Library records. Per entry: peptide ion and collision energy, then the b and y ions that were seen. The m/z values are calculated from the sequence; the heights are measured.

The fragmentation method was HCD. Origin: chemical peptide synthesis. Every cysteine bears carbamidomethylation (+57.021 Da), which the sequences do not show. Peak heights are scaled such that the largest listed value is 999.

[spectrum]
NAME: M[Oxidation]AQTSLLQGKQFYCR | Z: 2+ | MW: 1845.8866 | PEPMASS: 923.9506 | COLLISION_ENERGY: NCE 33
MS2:
175.119   230 y1
219.080   110 b2
335.150   110 y2
347.138   340 b3
448.186   80 b4
498.213   190 y3
645.281   340 y4
700.361   70 y11^2
773.340   350 y5
814.914   80 y13^2
850.433   100 y14^2
901.435   80 y6
958.456   999 y7
1086.515   899 y8
1199.599   689 y9
1312.683   240 y10
1399.715   480 y11
1500.763   360 y12
1628.821   80 y13

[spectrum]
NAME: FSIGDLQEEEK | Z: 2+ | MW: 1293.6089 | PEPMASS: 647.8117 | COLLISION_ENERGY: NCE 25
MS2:
147.113   50 y1
235.108   320 b2
276.155   60 y2
348.192   20 b3
405.213   30 b4
520.240   40 b5
530.761   500 y9^2
534.241   90 y4
574.278   60 y10^2
633.324   10 b6
662.299   130 y5
761.383   20 b7
775.383   140 y6
890.425   180 b8
947.432   999 y8
1060.516   390 y9
1147.548   170 y10

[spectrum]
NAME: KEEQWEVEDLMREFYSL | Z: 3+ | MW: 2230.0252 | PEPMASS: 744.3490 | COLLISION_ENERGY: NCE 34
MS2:
132.102   639 y1
219.134   999 y2
258.145   60 b2
351.166   50 b5^2
382.197   60 y3
387.187   60 b3
415.688   30 b6^2
515.246   80 b4
587.257   20 b9^2
701.325   130 b5
787.369   90 b12^2
814.409   80 y6
830.368   210 b6
851.891   260 b13^2
925.425   280 b14^2
929.436   110 b7
945.450   120 y7
1006.957   130 b15^2
1050.473   50 b16^2
1058.534   50 y8
1173.506   120 b9
1286.590   20 b10
1302.604   40 y10

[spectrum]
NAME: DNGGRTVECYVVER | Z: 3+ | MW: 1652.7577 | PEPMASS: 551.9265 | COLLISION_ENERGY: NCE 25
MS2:
175.119   80 y1
230.077   180 b2
251.653   50 y4^2
287.099   20 b3
304.162   100 y2
333.184   40 y5^2
403.230   539 y3
413.200   100 y6^2
415.194   70 b8^2
477.721   20 y7^2
495.209   60 b9^2
502.298   549 y4
576.741   40 b10^2
601.269   10 b6
626.275   10 b11^2
655.830   30 y10^2
665.362   390 y5
684.340   120 y11^2
700.337   80 b7
712.851   999 y12^2
769.873   20 y13^2
825.392   210 y6
829.380   100 b8
954.435   80 y7
989.411   80 b9
1152.474   50 b10